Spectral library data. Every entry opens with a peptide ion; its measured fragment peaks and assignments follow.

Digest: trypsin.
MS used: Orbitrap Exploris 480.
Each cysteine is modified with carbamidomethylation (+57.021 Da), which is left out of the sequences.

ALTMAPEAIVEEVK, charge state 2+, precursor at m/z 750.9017
110.071 18
120.081 26
129.102 32 y1-H2O
136.076 28
147.113 27 y1
157.097 30
157.133 111 a2
185.128 104 b2
201.123 14
205.101 54 internal TM-CO
215.139 18 internal LT
227.103 27 internal PE
233.096 73 internal TM
246.182 25 y2
268.166 101 b3-H2O
274.122 18
286.122 14 internal TMA-H2O
286.176 147 b3
294.181 16
298.140 61 internal APE
304.133 69 internal TMA
312.192 20
323.208 37
328.168 14
339.203 28
341.219 14
357.159 22
357.213 33 y3-H2O
375.170 55
375.222 15 y3
383.229 30
394.245 13
399.206 44 b4-H2O
411.224 75 internal PEAI
417.217 25 b4
442.249 14
443.229 13
460.259 19 a5
470.243 49 b5-H2O
482.260 14
482.298 13
488.254 27 b5
504.266 67 y4
510.292 44 internal PEAIV
603.335 88 y5
639.334 47 internal PEAIVE
655.294 17
710.374 14
716.418 48 y6
768.377 110
787.456 92 y7
839.414 18
867.445 57
900.469 28
909.495 15
910.481 13
916.498 55 y8
938.483 17
974.506 14
1013.550 999 y9
1038.538 18
1084.588 267 y10
1215.628 107 y11
1316.676 74 y12
How sure: 99%

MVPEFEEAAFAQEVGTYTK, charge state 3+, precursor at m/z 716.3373
120.081 999 imm F
129.102 160 y1-H2O
136.076 120 imm Y
147.113 115 y1
158.099 159
183.113 68
187.144 64
199.108 65 internal PE-CO
200.139 97
201.123 102
203.121 461 a2
204.134 98
215.139 105
221.129 121
227.103 198 internal PE
231.117 144 b2
248.161 126 y2
249.124 112
258.124 125
281.113 125
351.203 70
374.171 149 internal PEF
399.197 78
411.224 167 y3
422.191 85
503.214 213 internal PEFE
512.271 73 y4
539.320 82
569.293 492 y5
632.255 236 internal PEFEE
668.361 440 y6
703.293 325 internal PEFEEA
746.335 82
774.330 508
797.404 407 y7
823.440 162
841.437 166
862.364 68 b7
891.498 197
905.370 77
907.454 179 y8-H2O
908.436 309 y8-NH3
921.399 236
925.462 351 y8
933.406 68 b8
935.519 80
936.522 256
979.483 71
992.435 109
996.501 393 y9
1004.439 107 b9
1004.577 111
1027.520 79
1049.607 111
1114.551 67
1132.644 126
1143.570 224 y10
1150.654 99
1201.581 176
1204.673 80
1214.608 138 y11
1249.542 94
1285.639 105 y12
1412.678 202
How sure: 99%

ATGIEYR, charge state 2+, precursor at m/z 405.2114
110.060 36
110.071 145
112.087 27 imm R-NH3
120.081 78
127.086 57
129.102 225
130.086 80
136.076 248 imm Y
136.083 17
138.055 67
143.118 70 internal GI-CO
145.097 203 a2
147.113 118
155.081 47 b2-H2O
158.092 57 y1-NH3
159.076 23 internal TG
166.052 24
166.060 17
171.113 30 internal GI
173.092 105 b2
175.119 177 y1
195.087 30
204.134 25
207.113 69
209.140 36
212.103 53 b3-H2O
222.087 19
226.155 16
236.139 27
239.114 88
244.166 44
260.197 22
280.171 19
300.155 26 internal GIE
303.145 31
305.182 41
321.155 53 y2-NH3
333.176 22
338.182 260 y2
432.188 22
449.214 33 y3-H2O
450.194 18 y3-NH3
461.216 22
467.225 294 y3
473.251 43
491.261 22
550.299 31
573.361 22
576.350 71
580.309 132 y4
592.308 54
602.294 17
620.304 28 y5-NH3
627.357 34
637.330 999 y5
647.386 55
648.337 16
672.426 16
704.340 33
720.366 21 y6-H2O
727.378 21
738.377 128 y6
746.381 20
748.362 56
How sure: 99%

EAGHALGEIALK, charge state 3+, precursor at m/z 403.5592
110.071 160 imm H
120.081 68
127.086 40
129.102 313 y1-H2O
130.050 42
130.086 299 y1-NH3
136.076 121
144.081 30
147.113 567 y1
155.081 116
157.133 130 internal AL-CO
159.076 43 internal GE-CO
167.093 45 internal GH-CO
172.115 98
173.092 42 a2
175.119 80
183.076 31 b2-H2O
185.129 116 internal AL
187.071 93 internal GE
195.088 81 internal GH
197.129 36
199.181 126
217.137 337
242.187 45 y2-H2O
245.132 38
260.197 352 y2
266.125 89 internal AGH
300.156 73 internal LGE
302.135 40
317.175 58
331.234 492 y3
337.162 31 internal AGHA
347.229 92
349.162 227
351.214 43
371.192 93 internal ALGE
377.157 744 b4-H2O
397.209 34
420.199 264
444.318 391 y4
448.194 999 b5-H2O
462.257 76
466.205 30 b5
533.284 448
555.352 84 y5-H2O
561.277 352 b6-H2O
561.325 405
573.361 73 y5
581.351 112
612.369 56 y6-H2O
618.299 522 b7-H2O
630.382 264 y6
657.364 39
674.407 218
719.350 107
743.465 65 y7
747.341 404 b8-H2O
794.417 127
814.504 78 y8
822.447 54
919.498 50
983.498 44
1008.581 35 y10
1153.538 32
How sure: 99%